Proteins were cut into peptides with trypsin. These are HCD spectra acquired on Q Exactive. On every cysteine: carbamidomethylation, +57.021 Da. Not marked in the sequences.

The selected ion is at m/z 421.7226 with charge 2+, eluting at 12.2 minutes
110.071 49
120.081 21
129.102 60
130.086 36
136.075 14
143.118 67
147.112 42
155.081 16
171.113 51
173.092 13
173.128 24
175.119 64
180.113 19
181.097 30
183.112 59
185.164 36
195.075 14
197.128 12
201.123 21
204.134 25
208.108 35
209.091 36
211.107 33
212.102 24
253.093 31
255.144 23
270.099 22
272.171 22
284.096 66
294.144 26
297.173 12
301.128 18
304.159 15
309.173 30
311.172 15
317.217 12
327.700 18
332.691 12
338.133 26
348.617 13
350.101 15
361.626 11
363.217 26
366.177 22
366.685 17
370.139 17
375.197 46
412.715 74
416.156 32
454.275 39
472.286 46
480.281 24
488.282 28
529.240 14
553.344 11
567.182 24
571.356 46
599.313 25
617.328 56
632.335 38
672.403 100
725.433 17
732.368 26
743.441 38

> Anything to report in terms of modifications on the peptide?
Nope.

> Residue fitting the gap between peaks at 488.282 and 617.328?
The observed gap, 129.046, agrees with the residue mass of glutamate (E), 129.043.

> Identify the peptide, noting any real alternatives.
QPELAER
Certainty: 0.98
Runners-up: none in contention

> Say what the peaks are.
y(1) 175.12, b(2)-H2O 208.11, b(2)-NH3 209.09, y(2) 304.16, b(3)-NH3 338.13, y(3) 375.20, prec-H2O++ 412.72, y(4) 488.28, y(5)-H2O 599.31, y(5) 617.33

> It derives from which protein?
BSD domain-containing protein (BJF96_g6254, A0AA44WGI8), residues 519 to 525; the same sequence is also encoded elsewhere (other genes: 1).

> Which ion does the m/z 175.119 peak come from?
Assignment for m/z 175.119: y(1), i.e. the last residue (R), charge 1+.